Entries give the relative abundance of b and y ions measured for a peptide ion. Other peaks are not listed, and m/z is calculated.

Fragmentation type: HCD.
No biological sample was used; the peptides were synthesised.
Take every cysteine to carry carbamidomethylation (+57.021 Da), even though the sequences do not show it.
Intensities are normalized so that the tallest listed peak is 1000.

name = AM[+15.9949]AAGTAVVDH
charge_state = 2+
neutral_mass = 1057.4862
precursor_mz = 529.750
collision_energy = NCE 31
m/z;height;annotation
156.077;510;y1
219.080;670;b2
271.104;210;y2
290.117;580;b3
361.154;90;b4
370.172;300;y3
418.175;30;b5
469.241;100;y4
494.232;50;y10 2+
540.278;140;y5
641.325;90;y6
698.347;520;y7
769.384;450;y8
840.421;1000;y9
$$$$

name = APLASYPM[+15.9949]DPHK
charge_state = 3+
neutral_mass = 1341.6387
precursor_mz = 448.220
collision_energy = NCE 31
m/z;height;annotation
147.113;70;y1
169.097;280;b2
191.116;50;y3 2+
282.181;180;b3
284.172;90;y2
353.218;50;b4
370.673;550;y6 2+
381.224;670;y3
440.250;50;b5
452.205;180;y7 2+
495.721;70;y8 2+
496.251;100;y4
531.240;160;y9 2+
587.782;60;y10 2+
603.314;60;b6
643.287;150;y5
740.340;1000;y6
903.403;90;y7
990.435;170;y8
1061.472;80;y9
$$$$

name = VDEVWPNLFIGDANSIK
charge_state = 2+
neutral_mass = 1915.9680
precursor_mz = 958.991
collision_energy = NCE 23
m/z;height;annotation
147.113;20;y1
215.103;30;b2
344.145;210;b3
347.229;10;y3
443.214;310;b4
461.272;10;y4
532.309;30;y5
629.293;510;b5
644.848;110;y12 2+
647.336;20;y6
704.357;130;y7
726.346;20;b6
737.888;380;y13 2+
787.422;20;y14 2+
817.441;80;y8
851.944;20;y15 2+
953.473;70;b8
964.510;140;y9
1077.594;20;y10
1100.541;30;b9
1191.637;30;y11
1213.625;40;b10
1270.647;10;b11
1288.690;1000;y12
1474.769;150;y13
$$$$

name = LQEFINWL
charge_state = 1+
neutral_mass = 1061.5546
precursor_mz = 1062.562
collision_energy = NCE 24
m/z;height;annotation
242.150;110;b2
318.181;70;y2
371.193;140;b3
432.224;100;y3
518.261;470;b4
545.308;100;y4
631.345;540;b5
692.377;140;y5
745.388;470;b6
821.419;120;y6
931.467;1000;b7
$$$$

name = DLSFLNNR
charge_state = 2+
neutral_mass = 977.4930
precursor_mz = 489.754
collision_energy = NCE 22
m/z;height;annotation
229.118;390;b2
289.162;30;y2
316.150;160;b3
332.182;30;y5 2+
375.698;150;y6 2+
403.205;210;y3
432.240;10;y7 2+
463.219;30;b4
516.289;390;y4
576.303;30;b5
663.357;350;y5
750.389;1000;y6
$$$$

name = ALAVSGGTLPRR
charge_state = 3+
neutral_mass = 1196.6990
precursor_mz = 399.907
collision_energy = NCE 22
m/z;height;annotation
185.128;110;b2
256.166;50;b3
378.727;30;y7 2+
422.243;210;y8 2+
471.778;220;y9 2+
507.296;1000;y10 2+
563.838;30;y11 2+
$$$$

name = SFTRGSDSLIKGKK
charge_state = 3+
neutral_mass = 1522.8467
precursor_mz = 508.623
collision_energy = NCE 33
m/z;height;annotation
147.113;680;y1
230.666;100;y4 2+
235.108;180;b2
275.208;120;y2
287.208;250;y5 2+
332.229;800;y3
336.155;20;b3
343.750;90;y6 2+
376.172;80;b7 2+
387.266;540;y7 2+
419.688;110;b8 2+
444.779;20;y8 2+
460.324;1000;y4
476.230;40;b9 2+
488.295;30;y9 2+
492.257;60;b4
516.806;30;y10 2+
532.772;10;b10 2+
549.278;20;b5
573.408;810;y5
594.857;40;y11 2+
625.330;110;b12 2+
645.380;680;y12 2+
686.492;110;y6
689.378;310;b13 2+
718.915;140;y13 2+
751.337;830;b7
773.524;50;y7
838.369;760;b8
951.453;640;b9
1032.605;10;y10
1064.537;300;b10
1192.632;50;b11
$$$$

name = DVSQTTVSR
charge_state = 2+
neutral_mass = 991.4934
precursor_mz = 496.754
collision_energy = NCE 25
m/z;height;annotation
175.119;20;y1
215.103;360;b2
262.151;70;y2
302.135;60;b3
346.190;20;y6 2+
361.219;60;y3
389.706;200;y7 2+
430.193;20;b4
439.241;10;y8 2+
462.267;180;y4
531.241;30;b5
563.315;490;y5
691.373;200;y6
778.405;1000;y7
$$$$

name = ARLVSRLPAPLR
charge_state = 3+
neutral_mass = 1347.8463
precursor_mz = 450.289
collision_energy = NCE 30
m/z;height;annotation
175.119;530;y1
228.146;90;b2
277.176;160;y5 2+
342.219;1000;b6 2+
385.256;260;y3
398.761;200;b7 2+
440.298;190;b4
455.285;90;y8 2+
456.293;120;y4
482.806;570;b9 2+
504.819;310;y9 2+
527.330;70;b5
553.346;880;y5
561.361;740;y10 2+
587.875;500;b11 2+
$$$$

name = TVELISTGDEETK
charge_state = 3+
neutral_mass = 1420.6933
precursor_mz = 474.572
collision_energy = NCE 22
m/z;height;annotation
147.113;70;y1
201.123;910;b2
330.166;380;b3
390.175;280;y7 2+
433.691;190;y8 2+
443.250;1000;b4
506.246;80;y4
556.334;250;b5
621.273;140;y5
643.366;90;b6
678.294;660;y6
779.342;320;y7
866.374;250;y8
$$$$

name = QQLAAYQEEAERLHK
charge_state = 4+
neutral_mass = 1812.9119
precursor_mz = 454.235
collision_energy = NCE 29
m/z;height;annotation
147.113;393;y1
257.124;303;b2
284.172;161;y2
341.703;36;y5 2+
370.208;250;b3
377.222;196;y6 2+
380.532;36;y9 3+
397.256;18;y3
434.886;36;y10 3+
441.246;411;b4
441.743;393;y7 2+
506.265;982;y8 2+
512.283;1000;b5
553.357;89;y4
570.294;679;y9 2+
651.826;250;y10 2+
675.346;107;b6
682.399;125;y5
687.344;71;y11 2+
722.863;71;y12 2+
753.437;250;y6
882.479;143;y7
1011.522;107;y8
$$$$

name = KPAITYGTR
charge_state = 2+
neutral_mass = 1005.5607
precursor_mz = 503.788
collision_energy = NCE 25
m/z;height;annotation
175.119;40;y1
226.155;170;b2
297.192;40;b3
333.188;30;y3
410.276;100;b4
439.740;1000;y8 2+
496.251;80;y4
511.324;20;b5
597.299;250;y5
710.383;170;y6
781.420;340;y7
832.456;20;b8
878.473;790;y8
$$$$